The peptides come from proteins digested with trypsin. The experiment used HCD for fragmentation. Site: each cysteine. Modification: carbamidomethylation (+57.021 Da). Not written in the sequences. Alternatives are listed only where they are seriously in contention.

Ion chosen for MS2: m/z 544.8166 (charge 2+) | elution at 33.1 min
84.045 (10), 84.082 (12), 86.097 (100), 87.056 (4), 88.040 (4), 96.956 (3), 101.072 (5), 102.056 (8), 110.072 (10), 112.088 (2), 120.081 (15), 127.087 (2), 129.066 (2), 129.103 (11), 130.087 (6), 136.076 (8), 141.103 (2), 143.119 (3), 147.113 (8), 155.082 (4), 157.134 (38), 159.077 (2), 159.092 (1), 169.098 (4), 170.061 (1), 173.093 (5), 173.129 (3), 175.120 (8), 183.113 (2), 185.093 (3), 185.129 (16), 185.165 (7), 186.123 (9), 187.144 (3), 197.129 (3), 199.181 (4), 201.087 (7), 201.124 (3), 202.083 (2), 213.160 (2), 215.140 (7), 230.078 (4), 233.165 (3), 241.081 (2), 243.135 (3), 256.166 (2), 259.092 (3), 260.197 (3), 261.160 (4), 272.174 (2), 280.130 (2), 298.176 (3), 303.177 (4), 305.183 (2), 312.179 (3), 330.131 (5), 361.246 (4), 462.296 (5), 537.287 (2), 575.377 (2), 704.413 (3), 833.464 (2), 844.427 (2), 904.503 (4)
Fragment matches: y1 +K at 147.113, y2 +L at 260.197, y3 +T at 361.246, y4 +T at 462.296, y5 +I at 575.377, y6 +E at 704.413, y7 +E at 833.464, y8 +A at 904.503, b2 +AL at 185.129, b3 +A at 256.166, y1-H2O at 129.103, y1-NH3 at 130.087, a2 at 157.134, internal AE-CO at 173.093, internal IT-CO at 187.144, internal IT-H2O at 197.129, internal AE at 201.087, internal IT at 215.140, internal EE-H2O at 241.081, internal EI at 243.135, internal EE at 259.092, internal AEE at 330.131, immonium E-H2O at 84.045, immonium K-NH3 at 84.082, immonium L/I at 86.097, immonium E at 102.056
Candidates:
- ALAEEITTLK [0.90]
Modified residues: none; Formula: C48H85N11O17; Calculated monoisotopic mass: 1087.6125 Da; Mass error: +5.7 ppm; Intensity explained: 66%; Stretches of unproven order: A1-L2